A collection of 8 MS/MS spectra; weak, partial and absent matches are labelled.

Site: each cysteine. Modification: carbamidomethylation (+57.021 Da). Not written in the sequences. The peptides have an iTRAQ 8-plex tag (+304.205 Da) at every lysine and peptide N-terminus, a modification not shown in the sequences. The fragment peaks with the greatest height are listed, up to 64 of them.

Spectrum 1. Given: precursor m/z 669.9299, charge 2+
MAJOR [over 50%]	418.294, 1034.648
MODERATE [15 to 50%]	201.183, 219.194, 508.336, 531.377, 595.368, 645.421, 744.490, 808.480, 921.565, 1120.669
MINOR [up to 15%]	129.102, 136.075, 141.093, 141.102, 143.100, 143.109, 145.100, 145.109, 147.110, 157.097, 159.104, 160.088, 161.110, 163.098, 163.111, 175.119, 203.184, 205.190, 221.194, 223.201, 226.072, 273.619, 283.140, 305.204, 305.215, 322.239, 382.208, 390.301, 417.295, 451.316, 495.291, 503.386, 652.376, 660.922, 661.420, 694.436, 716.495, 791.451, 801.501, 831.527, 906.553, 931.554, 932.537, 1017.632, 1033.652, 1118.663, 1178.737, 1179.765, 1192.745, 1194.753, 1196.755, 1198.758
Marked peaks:
ion	m/z
intact tag	305.215
a1	390.301
b1	418.294
y1	451.316
a2	503.386
y2	508.336
b2	531.377
y3	595.368
b3	645.421
parent-18^2	660.922
parent-17^2	661.420
y4	694.436
a4	716.495
b4	744.490
y5-17	791.451
y5	808.480
b5	831.527
y6	921.565
Ranked matches:
- LINVSGK | high, 99%
Modifications: only the fixed ones | Intensity explained: 42% | Bonds covered: 6 of 6 | Observed mass: 1337.845 Da | Residues the ladder does not order: none

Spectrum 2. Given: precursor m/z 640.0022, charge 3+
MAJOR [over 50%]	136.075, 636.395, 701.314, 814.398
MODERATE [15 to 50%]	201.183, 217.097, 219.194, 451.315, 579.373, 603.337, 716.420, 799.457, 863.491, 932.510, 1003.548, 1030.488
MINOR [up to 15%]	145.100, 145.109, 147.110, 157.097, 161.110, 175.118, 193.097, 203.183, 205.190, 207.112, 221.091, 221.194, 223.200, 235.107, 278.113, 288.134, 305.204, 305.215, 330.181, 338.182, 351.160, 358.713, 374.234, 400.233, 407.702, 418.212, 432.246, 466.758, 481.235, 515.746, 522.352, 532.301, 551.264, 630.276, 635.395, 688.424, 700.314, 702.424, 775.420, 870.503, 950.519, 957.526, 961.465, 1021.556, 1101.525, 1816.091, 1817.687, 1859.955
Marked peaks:
ion	m/z
imm. Y	136.075
internal YG-28	193.097
internal FS-28	207.112
internal FS-18	217.097
internal YG	221.091
internal FS	235.107
internal YGG	278.113
intact tag	305.215
y5^2	400.233
y1	451.315
y2	522.352
b3-98	532.301
y3	579.373
b4-98	603.337
b3	630.276
y4	636.395
b4	701.314
b5-98	716.420
y5	799.457
b5	814.398
b6-98	863.491
y6	870.503
b7-98	950.519
y7	957.526
b6	961.465
b8-98	1021.556
b7-18	1030.488
b8-18	1101.525
Ranked matches:
- S[Phospho]SAALFSAYGGAK | low, 55%
- SS[Phospho]AALFSAYGGAK | low, 45%
Positional isomers that this scan does not fully resolve.
Observed mass: 1916.985 Da

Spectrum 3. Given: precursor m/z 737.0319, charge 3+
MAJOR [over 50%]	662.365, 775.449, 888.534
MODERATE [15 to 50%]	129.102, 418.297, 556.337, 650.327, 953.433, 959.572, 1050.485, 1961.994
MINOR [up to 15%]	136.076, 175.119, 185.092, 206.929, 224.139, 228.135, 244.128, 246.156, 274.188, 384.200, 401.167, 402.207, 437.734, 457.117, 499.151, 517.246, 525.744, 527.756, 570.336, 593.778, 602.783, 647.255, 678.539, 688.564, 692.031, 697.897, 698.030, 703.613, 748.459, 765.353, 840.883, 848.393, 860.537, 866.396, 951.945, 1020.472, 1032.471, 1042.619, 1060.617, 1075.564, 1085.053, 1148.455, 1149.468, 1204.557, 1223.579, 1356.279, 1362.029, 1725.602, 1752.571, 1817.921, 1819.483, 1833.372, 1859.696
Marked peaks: none made
Ranked matches: unidentified
Observed mass: 2208.074 Da

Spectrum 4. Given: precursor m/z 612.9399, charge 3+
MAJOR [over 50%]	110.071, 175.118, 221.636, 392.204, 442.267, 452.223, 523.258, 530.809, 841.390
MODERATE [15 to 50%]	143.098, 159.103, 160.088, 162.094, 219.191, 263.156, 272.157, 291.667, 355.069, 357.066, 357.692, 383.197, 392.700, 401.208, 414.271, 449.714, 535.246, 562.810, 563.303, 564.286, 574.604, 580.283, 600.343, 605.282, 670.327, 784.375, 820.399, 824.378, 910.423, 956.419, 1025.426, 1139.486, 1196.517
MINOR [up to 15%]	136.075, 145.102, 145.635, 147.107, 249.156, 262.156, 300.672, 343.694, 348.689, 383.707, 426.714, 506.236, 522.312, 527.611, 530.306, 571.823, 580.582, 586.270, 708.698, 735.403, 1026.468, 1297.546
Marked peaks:
ion	m/z
imm. H	110.071
imm. Y	136.075
y1	175.118
b1^2	221.636
b2-18^2	263.156
b2^2	272.157
b3-18^2	291.667
b3^2	300.672
b4-18^2	348.689
b4^2	357.692
b5-98^2	392.204
b5-98^2 iso1	392.700
a1	414.271
b1	442.267
y3	452.223
y4-17	506.236
y4	523.258
b8-98^2	535.246
parent-98^3	580.283
b3	600.343
y5	670.327
y8	956.419
y9-98	1025.426
y10-98	1139.486
y11-98	1196.517
Ranked matches:
- HTGNS[Phospho]NGDFAYNR | fairly high, 90%
Modifications: phosphorylation on S5 | Intensity explained: 48% | Bonds covered: 9 of 12 | Observed mass: 1835.798 Da | Residues the ladder does not order: N6-D8, Y11-N12

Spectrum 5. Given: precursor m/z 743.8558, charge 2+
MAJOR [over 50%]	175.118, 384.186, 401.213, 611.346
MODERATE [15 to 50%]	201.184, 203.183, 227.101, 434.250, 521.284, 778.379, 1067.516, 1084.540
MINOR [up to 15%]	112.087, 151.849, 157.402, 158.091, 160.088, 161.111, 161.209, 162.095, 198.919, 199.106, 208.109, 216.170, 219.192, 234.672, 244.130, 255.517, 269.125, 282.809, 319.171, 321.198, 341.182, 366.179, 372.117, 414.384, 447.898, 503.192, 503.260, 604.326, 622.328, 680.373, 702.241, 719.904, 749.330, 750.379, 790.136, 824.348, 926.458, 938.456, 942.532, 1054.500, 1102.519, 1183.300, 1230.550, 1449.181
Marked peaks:
ion	m/z
imm. R-17	112.087
y1-17	158.091
y1	175.118
internal PE-28	199.106
internal PE	227.101
y3-17	384.186
y3	401.213
b1	434.250
b2	521.284
b3-18	604.326
y5	611.346
b3	622.328
y6-98	680.373
b5-98	778.379
Ranked matches:
- ESTSS[Phospho]PIPER | fairly high, 90%
- ESTS[Phospho]SPIPER | very low, 5%
Positional isomers that this scan does not fully resolve.
Modifications: phosphorylation on S5 | Intensity explained: 53% | Bonds covered: 6 of 9 | Observed mass: 1485.697 Da | Residues the ladder does not order: S4-S5, P6-I7, P8-E9

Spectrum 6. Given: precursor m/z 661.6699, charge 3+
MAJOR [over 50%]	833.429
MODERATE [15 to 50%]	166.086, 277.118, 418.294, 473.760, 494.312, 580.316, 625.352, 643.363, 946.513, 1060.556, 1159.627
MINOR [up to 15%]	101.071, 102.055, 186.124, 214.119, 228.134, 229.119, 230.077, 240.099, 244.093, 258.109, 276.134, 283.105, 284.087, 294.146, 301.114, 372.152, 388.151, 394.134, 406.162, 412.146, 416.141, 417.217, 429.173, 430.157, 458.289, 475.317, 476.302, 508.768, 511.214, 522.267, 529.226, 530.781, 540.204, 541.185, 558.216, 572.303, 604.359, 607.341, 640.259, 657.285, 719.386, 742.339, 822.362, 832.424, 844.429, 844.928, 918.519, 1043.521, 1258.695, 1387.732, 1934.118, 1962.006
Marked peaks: none made
Ranked matches: unassigned
Observed mass: 1981.988 Da

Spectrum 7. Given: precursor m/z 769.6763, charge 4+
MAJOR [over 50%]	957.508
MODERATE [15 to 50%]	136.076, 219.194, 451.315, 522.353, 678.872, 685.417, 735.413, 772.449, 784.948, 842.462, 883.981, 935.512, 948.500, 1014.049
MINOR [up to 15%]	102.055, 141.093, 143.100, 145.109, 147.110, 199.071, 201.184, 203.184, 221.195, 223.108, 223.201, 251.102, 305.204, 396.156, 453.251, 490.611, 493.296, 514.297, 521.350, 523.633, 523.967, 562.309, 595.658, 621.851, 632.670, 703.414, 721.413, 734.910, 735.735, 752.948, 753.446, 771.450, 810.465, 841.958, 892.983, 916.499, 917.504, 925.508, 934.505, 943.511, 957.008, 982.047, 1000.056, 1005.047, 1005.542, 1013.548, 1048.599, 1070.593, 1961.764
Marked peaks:
ion	m/z
imm. E	102.055
imm. Y	136.076
internal YS-28	223.108
internal YS	251.102
y1	451.315
b3^2	493.296
y2	522.353
b5^2	621.851
b6^2	678.872
y3	685.417
b7^2	735.413
y4	772.449
b8^2	784.948
b9^2	842.462
b10-18^2	883.981
b10^2	892.983
y5-18	917.504
y5	935.512
b11-18^2	948.500
b11^2	957.508
b12-18^2	1005.047
b12-17^2	1005.542
b12^2	1014.049
y6	1048.599
b13^2	1070.593
Ranked matches:
- KTM[Oxidation]QENLVDTELIYSYAK at M+1 | high, 99%
Modifications: oxidation on M3 | Intensity explained: 73% | Bonds covered: 14 of 17 | Observed mass: 3074.676 Da (M+1 peak) | Residues the ladder does not order: K1-M3, Q4-E5

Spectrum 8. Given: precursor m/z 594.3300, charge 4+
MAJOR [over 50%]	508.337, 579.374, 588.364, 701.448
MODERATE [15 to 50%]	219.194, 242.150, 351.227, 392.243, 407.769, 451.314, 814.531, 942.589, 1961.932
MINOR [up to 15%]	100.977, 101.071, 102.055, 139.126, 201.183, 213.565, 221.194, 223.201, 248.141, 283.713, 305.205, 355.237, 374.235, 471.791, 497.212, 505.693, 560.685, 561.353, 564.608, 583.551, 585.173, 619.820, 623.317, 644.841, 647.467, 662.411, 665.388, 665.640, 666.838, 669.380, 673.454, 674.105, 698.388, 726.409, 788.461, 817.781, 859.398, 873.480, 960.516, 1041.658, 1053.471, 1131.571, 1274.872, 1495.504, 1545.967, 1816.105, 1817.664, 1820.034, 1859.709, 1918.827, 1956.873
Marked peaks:
ion	m/z
imm. Q	101.071
internal IQ	242.150
internal IIQ	355.237
b1	392.243
y1	451.314
y2	508.337
y3	579.374
b3	588.364
y10^2	623.317
y4-64	662.411
a4	673.454
b4	701.448
y4	726.409
b5	814.531
y5	873.480
b6	942.589
y6	960.516
b7	1041.658
y9	1131.571
Ranked matches:
- SPVIIQVSNGGGSFM[Oxidation]AGK at M+1 | medium, 70%
- SPVIIQVSN[Deamidated]GGGSFM[Oxidation]AGK | very low, 30%
Either deamidation, or the instrument picked a heavier isotope.
Observed mass: 2373.291 Da (M+1 peak)

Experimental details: The sample was obtained from Phaeodactylum tricornutum. Spectra were acquired on LTQ Orbitrap Velos.